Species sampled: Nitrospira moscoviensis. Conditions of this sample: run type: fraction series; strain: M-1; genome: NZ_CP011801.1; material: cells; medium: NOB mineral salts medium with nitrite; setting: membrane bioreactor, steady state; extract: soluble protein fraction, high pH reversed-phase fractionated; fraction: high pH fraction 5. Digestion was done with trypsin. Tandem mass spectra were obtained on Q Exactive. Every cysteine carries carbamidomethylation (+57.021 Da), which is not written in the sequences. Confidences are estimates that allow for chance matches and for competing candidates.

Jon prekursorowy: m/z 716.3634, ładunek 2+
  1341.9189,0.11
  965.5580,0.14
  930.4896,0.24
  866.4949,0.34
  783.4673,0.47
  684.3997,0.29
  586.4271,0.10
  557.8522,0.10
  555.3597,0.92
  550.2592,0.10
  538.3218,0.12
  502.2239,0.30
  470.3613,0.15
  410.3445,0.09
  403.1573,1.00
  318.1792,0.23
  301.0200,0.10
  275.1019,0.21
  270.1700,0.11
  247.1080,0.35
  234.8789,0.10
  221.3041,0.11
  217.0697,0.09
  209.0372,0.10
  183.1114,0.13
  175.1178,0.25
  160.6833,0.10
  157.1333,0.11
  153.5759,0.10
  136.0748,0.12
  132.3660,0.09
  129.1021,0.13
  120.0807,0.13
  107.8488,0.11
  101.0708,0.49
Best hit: (-17.03)-QYQVM(+15.99)VEPGLLR
Confidence: 0.99
Other contenders: none found
Modified residues: cyclisation to pyroglutamate on the N-terminus and oxidation on M5
Calculated mass: 1430.7228 Da
Precursor error: -7.4 ppm
Intensity explained: 63%
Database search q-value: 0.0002
Taxon: Nitrospira moscoviensis
Observed mass: 1430.712 Da
Interpreted peaks: 101.07 = imm(Q); 136.07 = imm(Y); 175.12 = y1; 247.11 = a2; 275.10 = b2; 403.16 = b3; 502.22 = b4; 538.32 = y5-NH3; 555.36 = y5; 684.40 = y6; 783.47 = y7; 930.49 = y8